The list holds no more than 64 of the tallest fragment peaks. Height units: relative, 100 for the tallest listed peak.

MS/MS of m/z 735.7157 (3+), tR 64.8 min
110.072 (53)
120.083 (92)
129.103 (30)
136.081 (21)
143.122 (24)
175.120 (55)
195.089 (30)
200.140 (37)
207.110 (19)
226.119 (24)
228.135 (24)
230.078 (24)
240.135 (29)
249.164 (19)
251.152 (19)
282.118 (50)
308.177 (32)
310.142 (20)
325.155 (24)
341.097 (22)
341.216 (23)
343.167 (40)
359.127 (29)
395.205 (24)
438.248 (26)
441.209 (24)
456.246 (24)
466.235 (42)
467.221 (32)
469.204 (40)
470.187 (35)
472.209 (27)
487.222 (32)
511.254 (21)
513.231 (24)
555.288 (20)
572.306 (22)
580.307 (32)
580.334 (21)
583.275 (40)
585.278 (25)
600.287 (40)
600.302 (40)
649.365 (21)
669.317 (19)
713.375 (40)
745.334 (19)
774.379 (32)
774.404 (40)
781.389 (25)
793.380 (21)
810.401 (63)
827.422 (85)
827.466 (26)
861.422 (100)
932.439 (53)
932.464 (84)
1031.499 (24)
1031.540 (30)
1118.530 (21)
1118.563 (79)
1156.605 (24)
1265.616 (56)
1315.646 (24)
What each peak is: {"y1 +R": 175.120, "y3 +YE": 467.221, "y4 +L": 580.307, "y6 +GH": 774.379, "y7 +S": 861.422, "y8 +A": 932.464, "y9 +V": 1031.540, "y10 +S": 1118.563, "y11 +F": 1265.616, "b4": 487.222, "b5 +I": 600.302, "b6 +L": 713.375, "b7 +N": 827.422, "b2-H2O": 240.135, "b4-H2O": 469.204, "b4-NH3": 470.187, "b5-NH3": 583.275, "b7-NH3": 810.401, "b10-H2O": 1156.605, "a5": 572.306, "int(GH)": 195.089, "int(LN-CO)": 200.140, "int(LN)": 228.135, "int(ND)": 230.078, "int(HL)": 251.152, "int(SGH)": 282.118, "int(ILN)": 341.216, "int(SGHL)": 395.205, "int(NDIL)": 456.246, "Imm-H": 110.072, "Imm-F": 120.083}
Proposed sequence: KENDILNIFSVASGHLYER
Probability: 99%
Elemental formula: C98H153N27O31 | Monoisotopic mass: 2204.1226 Da | Mass error: +1.2 ppm | Source protein: UDP-glucose:glycoprotein glucosyltransferase 1 (Uggt2, E9Q4X2) | Location: 1214-1232 | Measured neutral mass: 2204.125 Da

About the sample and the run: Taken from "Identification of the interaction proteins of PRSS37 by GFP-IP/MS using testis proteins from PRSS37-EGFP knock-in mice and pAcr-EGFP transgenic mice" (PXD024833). Organism(s): Mus musculus. Sample details: material: testis; genotype: PRSS37-EGFP knock-in heterozygous; extract: anti-GFP immunoprecipitation. Proteins were proteolysed with trypsin. Instrument of acquisition: TripleTOF 5600.